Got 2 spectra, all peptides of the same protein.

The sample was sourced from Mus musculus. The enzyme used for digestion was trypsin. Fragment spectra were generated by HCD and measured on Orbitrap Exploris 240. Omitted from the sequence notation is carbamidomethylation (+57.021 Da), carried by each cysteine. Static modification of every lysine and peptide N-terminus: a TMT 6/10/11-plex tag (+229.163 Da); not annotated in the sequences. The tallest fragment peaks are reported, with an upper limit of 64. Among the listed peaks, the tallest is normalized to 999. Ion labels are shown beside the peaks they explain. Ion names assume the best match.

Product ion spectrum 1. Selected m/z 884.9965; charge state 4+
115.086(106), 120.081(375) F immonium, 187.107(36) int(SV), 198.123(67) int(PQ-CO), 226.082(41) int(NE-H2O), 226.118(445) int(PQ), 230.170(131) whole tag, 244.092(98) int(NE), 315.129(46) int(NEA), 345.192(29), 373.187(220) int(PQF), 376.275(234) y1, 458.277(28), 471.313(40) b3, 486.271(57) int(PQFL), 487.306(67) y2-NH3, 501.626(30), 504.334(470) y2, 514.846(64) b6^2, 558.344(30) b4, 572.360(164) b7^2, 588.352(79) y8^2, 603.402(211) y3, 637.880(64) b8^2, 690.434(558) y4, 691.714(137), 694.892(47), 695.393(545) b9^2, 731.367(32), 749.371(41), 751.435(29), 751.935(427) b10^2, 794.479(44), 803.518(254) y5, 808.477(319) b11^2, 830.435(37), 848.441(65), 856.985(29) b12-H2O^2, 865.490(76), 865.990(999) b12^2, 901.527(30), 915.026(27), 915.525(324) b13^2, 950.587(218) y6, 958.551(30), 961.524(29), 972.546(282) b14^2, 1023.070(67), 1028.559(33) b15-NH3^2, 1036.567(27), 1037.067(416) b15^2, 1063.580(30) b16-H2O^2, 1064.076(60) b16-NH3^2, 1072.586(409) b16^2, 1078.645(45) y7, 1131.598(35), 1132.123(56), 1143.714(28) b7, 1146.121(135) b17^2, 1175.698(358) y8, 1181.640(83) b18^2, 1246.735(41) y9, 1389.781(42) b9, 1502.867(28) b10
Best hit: AGLSLKDMDLIDVNEAFAPQFLSVQK, probability 0.99
Further peaks fit a co-eluting peptide: TASEMVLADDNFSTIVAAVEEGR, charge 3, m/z 885.45; its peaks: y7 731.367, b5 749.371, y8 830.435, b6 848.441, b7 961.524, y11 1131.598

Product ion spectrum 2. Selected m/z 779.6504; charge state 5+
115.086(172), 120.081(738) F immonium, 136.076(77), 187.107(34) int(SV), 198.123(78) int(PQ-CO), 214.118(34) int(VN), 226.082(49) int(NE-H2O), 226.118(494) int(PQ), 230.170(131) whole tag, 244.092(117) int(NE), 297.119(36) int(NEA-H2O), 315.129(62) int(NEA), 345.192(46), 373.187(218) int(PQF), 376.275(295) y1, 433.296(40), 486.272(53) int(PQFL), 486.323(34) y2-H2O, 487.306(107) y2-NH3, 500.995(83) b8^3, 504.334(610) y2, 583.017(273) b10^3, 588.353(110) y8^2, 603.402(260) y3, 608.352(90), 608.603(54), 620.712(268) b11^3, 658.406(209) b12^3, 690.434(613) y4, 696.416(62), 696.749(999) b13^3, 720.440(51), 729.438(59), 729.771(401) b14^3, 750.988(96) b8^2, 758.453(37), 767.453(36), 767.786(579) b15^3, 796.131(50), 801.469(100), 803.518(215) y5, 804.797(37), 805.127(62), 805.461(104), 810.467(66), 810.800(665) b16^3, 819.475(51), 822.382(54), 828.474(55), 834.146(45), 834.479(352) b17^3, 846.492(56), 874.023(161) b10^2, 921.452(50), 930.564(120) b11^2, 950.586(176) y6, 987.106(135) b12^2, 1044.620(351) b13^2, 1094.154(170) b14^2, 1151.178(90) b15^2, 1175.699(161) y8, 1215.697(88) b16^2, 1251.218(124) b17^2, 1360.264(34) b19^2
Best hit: KAGLSLKDMDLIDVNEAFAPQFLSVQK, probability 0.99

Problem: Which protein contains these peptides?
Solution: 3-ketoacyl-CoA thiolase, mitochondrial (Acaa2, Q8BWT1).

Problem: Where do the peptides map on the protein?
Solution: KAGLSLKDMDLIDVNEAFAPQFLSVQK (306-332), AGLSLKDMDLIDVNEAFAPQFLSVQK (307-332).

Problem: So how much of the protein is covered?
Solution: covered=27; length=397 residues; coverage=7%